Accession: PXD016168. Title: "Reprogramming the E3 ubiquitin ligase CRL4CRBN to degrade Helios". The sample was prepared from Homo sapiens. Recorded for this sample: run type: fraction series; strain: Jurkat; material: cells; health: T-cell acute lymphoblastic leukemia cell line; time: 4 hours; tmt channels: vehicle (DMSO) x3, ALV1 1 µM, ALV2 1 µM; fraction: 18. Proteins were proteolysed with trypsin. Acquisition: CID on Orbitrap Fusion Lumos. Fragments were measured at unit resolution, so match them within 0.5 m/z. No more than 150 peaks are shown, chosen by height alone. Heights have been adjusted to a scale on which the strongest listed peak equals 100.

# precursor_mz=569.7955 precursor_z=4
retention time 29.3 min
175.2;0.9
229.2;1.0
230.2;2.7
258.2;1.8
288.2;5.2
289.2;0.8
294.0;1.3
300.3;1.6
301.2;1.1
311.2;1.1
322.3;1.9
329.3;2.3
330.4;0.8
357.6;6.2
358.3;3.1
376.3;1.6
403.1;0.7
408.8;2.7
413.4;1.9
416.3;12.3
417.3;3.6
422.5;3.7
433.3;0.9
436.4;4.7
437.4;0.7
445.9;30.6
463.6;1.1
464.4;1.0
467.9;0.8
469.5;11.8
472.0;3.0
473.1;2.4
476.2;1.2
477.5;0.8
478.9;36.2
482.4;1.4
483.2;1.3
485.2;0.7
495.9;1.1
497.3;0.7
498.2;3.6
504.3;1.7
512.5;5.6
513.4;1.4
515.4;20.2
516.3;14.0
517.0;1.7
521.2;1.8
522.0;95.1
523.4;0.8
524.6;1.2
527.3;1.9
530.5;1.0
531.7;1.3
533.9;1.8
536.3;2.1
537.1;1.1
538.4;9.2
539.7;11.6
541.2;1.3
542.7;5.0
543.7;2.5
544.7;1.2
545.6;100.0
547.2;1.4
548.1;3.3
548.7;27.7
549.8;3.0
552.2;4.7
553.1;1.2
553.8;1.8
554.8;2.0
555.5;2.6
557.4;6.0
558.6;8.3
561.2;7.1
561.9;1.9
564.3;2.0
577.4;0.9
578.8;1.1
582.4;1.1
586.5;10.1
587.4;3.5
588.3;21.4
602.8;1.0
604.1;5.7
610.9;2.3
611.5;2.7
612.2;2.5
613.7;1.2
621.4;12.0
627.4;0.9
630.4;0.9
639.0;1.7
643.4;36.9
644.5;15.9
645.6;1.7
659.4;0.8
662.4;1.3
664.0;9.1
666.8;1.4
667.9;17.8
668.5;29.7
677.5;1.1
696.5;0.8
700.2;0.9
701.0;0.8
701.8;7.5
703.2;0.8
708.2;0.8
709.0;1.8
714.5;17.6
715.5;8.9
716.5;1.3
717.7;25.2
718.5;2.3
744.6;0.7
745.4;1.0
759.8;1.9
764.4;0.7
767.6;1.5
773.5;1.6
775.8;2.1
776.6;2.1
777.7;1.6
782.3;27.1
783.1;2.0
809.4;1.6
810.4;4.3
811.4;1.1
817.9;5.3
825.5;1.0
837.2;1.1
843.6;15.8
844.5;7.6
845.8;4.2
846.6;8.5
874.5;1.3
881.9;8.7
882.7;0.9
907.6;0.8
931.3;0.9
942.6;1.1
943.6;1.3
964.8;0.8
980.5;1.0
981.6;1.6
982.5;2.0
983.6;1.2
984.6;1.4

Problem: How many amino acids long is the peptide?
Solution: Residue count: 19.

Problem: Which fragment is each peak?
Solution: {"288.2": "y2", "416.3": "y3", "515.4": "y4", "586.5": "y5", "643.4": "y6", "714.5": "y7", "843.6": "y8", "472.0": "y9^2", "667.9": "b10^2", "445.9": "b10^3", "717.7": "b11^2", "478.9": "b11^3", "782.3": "b12^2", "522.0": "b12^3", "545.6": "b13^3", "881.9": "b15^2", "588.3": "b15^3", "621.4": "b16^3", "417.3": "y3 isotope", "587.4": "y5 isotope", "644.5": "y6 isotope", "715.5": "y7 isotope", "844.5": "y8 isotope"}

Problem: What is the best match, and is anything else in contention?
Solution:
1. (tmt)-GHVSSHDEQQVEAGAVQLR, firm, 99%

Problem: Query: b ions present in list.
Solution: b10, b11, b12, b13, b15 and b16.